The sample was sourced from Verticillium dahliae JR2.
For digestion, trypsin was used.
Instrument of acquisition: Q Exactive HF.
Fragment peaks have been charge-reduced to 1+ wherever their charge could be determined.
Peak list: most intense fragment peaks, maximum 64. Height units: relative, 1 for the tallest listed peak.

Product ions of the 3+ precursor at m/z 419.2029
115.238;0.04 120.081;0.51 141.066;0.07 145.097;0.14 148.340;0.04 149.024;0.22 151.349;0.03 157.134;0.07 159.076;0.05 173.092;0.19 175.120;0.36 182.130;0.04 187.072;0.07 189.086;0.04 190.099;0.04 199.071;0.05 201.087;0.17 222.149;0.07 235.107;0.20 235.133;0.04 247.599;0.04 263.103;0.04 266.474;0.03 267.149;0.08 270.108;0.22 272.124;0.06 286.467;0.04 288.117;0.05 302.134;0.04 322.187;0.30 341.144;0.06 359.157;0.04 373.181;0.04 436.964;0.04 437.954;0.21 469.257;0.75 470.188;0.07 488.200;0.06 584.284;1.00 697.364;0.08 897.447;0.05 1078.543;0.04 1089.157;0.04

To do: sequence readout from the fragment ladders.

The precursor is at m/z 419.2029, its charge is 3+, and its neutral mass is 1254.587 Da.

From the C-terminus, the y series, with water plus one proton (19.018) as its origin:
y1 175.120: +156.102 = R
y2 322.187: +147.067 = F
y3 469.257: +147.070 = F
y4 584.284: +115.027 = D
y5 697.364: +113.080 = L/I
y7 897.447: +200.083 = a gap that fits A + E (order open)
Beyond the last y ion, up to the whole peptide (MH+): 358.15 = a gap that this step does not resolve

b series from the N-terminal end, starting value H+ (1.007):
b ion 187.072: +186.065 = a gap that fits W, or A + D, or E + G (order open)
b ion 288.117: +101.045 = T
b ion 359.157: +71.040 = A
b ion 488.200: +129.043 = E

The complement of y 697.364 lies 71.04 from b 488.200: A

From these steps alone: {186.065}TAEALDFFR. Any L could be I.

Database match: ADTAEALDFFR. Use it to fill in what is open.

AD accounts for the 186.065 gap (calc. 186.064).
Calculated mass 1254.588 Da; observed 1254.587 Da.

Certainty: very strong
Ion assignments: 175.120 y1; 322.187 y2; 469.257 y3; 235.133 y3++; 584.284 y4; 697.364 y5; 897.447 y7; 187.072 b2; 288.117 b3; 359.157 b4; 488.200 b5; 270.108 b3-H2O; 341.144 b4-H2O; 470.188 b5-H2O; 159.076 a2; 145.097 int TA-CO; 173.092 int TA; 201.087 int AE; 235.107 int DF-CO; 263.103 int DF; 272.124 int AEA; 302.134 int TAE; 120.081 imm F